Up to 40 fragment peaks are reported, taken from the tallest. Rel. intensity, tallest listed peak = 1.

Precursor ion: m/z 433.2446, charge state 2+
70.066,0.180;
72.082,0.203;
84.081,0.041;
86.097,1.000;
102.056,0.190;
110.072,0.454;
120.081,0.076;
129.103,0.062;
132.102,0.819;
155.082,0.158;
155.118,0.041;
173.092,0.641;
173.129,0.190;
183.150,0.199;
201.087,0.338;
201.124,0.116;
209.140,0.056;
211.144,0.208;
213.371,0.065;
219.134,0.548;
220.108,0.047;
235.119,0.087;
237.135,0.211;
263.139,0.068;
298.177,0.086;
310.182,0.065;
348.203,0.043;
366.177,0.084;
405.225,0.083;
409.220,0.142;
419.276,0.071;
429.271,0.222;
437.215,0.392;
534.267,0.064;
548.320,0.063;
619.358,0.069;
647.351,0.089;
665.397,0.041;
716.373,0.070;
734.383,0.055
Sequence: AEVHPISL
Match probability: 99%
PTMs: none
Elemental formula: C39H64N10O12
Calculated mass: 864.4705 Da
Error: +4.8 ppm
Matched intensity: 87%
Cleavages seen: 5 of 7
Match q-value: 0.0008
Order taken from the database: A1-E2, V3-H4
Peak labels:
86.10: Imm-L/I
132.10: y1
173.09: a2
219.13: y2
110.07: Imm-H
437.22: b4
201.09: b2
429.27: y4
237.14: int VH
211.14: int PI
72.08: Imm-V
183.15: int PI-28
102.06: Imm-E
70.07: Imm-P
409.22: a4
201.12: y2-18
647.35: b6
235.12: int HP
298.18: int PIS
366.18: int EVH
716.37: b7-18
619.36: a6
534.27: b5
548.32: y5-18
209.14: int VH-28
734.38: b7
348.20: int HPI
665.40: y6

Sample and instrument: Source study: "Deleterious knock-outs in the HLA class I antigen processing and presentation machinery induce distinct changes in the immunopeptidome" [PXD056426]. Sample species: Homo sapiens. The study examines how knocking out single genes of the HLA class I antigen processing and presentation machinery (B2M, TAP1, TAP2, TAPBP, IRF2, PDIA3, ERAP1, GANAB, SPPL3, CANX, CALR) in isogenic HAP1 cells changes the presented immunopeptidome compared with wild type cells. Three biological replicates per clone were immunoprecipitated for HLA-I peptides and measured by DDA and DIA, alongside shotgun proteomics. Recorded for this sample: strain: HAP1; material: cultured cells; extract: HLA class I immunopeptides (W6/32 immunoprecipitation). No digest: the peptides were measured without adding a protease. Setup: Q Exactive HF, HCD.